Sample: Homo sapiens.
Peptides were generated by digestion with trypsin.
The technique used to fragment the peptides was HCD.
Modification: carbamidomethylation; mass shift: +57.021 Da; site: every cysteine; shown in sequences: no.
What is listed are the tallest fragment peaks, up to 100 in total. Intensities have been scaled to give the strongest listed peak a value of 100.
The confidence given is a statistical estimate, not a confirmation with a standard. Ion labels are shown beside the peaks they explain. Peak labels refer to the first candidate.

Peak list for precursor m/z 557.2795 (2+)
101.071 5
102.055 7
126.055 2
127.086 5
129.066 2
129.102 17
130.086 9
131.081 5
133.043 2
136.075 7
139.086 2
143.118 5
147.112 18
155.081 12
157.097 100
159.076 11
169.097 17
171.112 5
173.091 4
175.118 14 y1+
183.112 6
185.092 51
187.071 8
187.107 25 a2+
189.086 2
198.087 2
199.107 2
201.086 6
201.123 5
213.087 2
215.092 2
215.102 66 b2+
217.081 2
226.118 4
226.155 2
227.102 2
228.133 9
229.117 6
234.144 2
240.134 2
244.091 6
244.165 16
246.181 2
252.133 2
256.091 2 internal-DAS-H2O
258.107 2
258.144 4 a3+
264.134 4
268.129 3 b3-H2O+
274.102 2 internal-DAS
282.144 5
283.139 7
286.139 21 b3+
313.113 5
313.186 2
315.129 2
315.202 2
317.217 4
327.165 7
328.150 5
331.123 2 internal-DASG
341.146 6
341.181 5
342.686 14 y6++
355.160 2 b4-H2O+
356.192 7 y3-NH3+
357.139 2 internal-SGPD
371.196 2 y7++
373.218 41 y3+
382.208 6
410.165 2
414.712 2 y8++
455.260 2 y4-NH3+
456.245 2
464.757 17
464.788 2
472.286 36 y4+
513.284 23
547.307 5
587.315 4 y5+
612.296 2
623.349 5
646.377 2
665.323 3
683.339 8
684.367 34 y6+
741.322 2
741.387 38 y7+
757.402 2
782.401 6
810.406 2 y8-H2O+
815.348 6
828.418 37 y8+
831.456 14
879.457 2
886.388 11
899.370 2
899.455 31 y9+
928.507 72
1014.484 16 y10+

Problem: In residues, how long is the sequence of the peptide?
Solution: The peptide has 11 residues.

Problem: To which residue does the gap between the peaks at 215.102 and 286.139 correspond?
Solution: The gap comes to 71.037. The residue that fits is alanine (A), residue mass 71.037.

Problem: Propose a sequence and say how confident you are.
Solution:
1. VDASGPDVPTR | 0.99